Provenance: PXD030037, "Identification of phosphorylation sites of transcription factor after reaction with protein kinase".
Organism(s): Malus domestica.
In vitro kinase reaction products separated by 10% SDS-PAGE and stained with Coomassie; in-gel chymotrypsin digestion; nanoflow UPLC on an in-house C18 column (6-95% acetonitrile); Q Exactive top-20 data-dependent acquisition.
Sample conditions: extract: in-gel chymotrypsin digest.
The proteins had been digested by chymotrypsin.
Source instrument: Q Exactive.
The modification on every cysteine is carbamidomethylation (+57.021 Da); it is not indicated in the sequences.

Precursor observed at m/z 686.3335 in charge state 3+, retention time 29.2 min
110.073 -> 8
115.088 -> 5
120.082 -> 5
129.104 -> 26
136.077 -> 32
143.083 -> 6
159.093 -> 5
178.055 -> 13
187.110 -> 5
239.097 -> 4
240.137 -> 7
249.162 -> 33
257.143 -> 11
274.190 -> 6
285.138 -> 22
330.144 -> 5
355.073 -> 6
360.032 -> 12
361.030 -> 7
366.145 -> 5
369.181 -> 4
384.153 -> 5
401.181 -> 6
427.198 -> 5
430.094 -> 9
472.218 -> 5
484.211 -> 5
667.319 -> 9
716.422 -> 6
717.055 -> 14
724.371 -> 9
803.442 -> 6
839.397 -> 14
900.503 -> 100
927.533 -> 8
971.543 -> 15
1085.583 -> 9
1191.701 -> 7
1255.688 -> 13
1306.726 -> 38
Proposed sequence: no confident match
Measured neutral mass: 2055.979 Da